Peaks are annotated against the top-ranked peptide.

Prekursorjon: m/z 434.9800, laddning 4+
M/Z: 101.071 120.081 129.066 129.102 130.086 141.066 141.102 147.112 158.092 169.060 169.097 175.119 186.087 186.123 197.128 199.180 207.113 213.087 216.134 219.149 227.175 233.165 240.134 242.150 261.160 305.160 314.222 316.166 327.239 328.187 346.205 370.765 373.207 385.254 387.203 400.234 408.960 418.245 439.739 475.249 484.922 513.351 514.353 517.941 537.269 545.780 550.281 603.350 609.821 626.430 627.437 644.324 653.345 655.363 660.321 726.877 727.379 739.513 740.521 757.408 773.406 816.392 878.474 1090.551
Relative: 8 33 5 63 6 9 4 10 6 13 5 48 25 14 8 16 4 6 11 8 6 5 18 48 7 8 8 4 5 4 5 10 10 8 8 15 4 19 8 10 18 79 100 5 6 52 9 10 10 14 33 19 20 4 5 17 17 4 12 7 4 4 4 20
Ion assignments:
y1	147.112
y3	346.205
y4	475.249
y5	603.350
y7	878.474
y7++	439.739
y9	1090.551
y9++	545.780
y10++	609.821
y11++	653.345
y12++	726.877
y12+++	484.922
y13+++	517.941
b2	186.087
y1-H2O	129.102
y1-NH3	130.086
y9-NH3++	537.269
b2-NH3	169.060
b7-NH3	727.379
a2	158.092
Imm-Q	101.071
Imm-F	120.081
Ranking: {"ANVFSKPDFQKEAQK": "near certain, 99%"}
Mods: none
Bonds covered: 10 of 14
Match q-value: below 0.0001
From protein: Thioredoxin domain (Amuc_0147, B2ULU7)
Protein positions: 59-73
Organism: Akkermansia muciniphila
Precursor neutral mass: 1735.891 Da
Looks chimeric with: GALLPLRK, charge 2, m/z 434.29; its peaks: b2 129.066, b3 242.150, y4 513.351, y5 626.430, y6 739.513

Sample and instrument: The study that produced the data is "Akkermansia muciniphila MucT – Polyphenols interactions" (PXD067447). Taxonomy: Akkermansia muciniphila ATCC BAA-835. The sample: strain: MucT (ATCC BAA-835); material: cells; medium: basal medium; treatment: vehicle control; time: 21 h. Proteins were cut into peptides with trypsin. MS2 spectra: HCD, acquired on Orbitrap Exploris 480.